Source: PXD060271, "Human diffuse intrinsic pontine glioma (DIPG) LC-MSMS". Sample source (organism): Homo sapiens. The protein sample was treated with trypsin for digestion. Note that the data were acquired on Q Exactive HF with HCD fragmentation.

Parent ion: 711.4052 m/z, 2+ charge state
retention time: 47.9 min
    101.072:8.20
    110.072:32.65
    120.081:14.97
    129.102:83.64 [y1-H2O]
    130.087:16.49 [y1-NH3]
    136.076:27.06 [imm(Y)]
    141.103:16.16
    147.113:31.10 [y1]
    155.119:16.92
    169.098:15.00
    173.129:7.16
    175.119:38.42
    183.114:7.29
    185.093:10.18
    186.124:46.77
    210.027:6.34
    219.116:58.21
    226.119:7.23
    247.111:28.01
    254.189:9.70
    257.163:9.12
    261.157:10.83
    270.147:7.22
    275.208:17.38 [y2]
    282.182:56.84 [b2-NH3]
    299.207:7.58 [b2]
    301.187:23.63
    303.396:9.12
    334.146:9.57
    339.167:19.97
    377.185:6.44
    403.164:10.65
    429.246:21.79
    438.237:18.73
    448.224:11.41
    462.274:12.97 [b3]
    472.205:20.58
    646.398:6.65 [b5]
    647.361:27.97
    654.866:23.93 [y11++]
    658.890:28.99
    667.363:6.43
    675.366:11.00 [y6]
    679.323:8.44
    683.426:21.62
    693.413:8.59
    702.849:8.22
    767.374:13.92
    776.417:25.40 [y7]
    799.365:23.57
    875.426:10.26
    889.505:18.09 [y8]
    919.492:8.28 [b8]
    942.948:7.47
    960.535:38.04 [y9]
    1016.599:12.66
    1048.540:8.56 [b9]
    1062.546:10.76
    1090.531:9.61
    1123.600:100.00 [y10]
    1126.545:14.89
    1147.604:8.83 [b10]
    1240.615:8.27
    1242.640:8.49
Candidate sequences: {"LK[Carbamidomethyl]YALTGDEVKK": "65%", "[Carbamidomethyl]-LKYALTGDEVKK": "10%"}
The peaks do not settle the modification site.
Observed mass: 1420.796 Da